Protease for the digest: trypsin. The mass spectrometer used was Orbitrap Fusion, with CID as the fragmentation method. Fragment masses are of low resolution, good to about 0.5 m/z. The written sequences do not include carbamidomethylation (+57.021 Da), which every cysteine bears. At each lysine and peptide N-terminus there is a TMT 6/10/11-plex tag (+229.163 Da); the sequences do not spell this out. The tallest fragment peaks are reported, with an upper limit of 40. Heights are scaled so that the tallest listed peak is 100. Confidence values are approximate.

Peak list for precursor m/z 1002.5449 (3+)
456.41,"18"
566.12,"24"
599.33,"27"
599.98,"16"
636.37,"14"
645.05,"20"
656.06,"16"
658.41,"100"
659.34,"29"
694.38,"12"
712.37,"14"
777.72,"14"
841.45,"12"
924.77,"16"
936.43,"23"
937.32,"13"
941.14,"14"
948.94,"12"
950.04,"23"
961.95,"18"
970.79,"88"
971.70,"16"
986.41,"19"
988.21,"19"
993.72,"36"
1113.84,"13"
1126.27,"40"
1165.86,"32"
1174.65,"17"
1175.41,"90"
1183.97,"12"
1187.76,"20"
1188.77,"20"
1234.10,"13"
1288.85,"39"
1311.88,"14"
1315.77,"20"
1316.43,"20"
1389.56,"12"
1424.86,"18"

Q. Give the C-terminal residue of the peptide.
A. Residue: lysine (K).

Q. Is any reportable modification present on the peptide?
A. Modifications to report: none.

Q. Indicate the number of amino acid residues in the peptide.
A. 23 amino acid residues.

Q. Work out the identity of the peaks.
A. b(2) = 456.41 | y(8)^2 or y(13)^3 = 566.12 | y(3) = 636.37 | y(10)^2 = 645.05 | b(4) = 658.41 | b(4) 13C = 659.34 | b(11)^2 = 712.37 | y(6) = 936.43 | y(6) 13C = 937.32 | y(15)^2 = 961.95 | b(7) = 970.79 | b(7) 13C = 971.70 | y(7) = 993.72 | y(18)^2 = 1126.27 | y(19)-H2O^2 = 1165.86 | y(19)^2 = 1174.65 | y(9) = 1187.76 | y(10) = 1288.85 | b(22)^2 = 1315.77

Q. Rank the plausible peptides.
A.
1) LLSDPQSNILLYMTGHGGNEFLK - 0.99

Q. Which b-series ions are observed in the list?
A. b2, b4, b7, b11 and b22.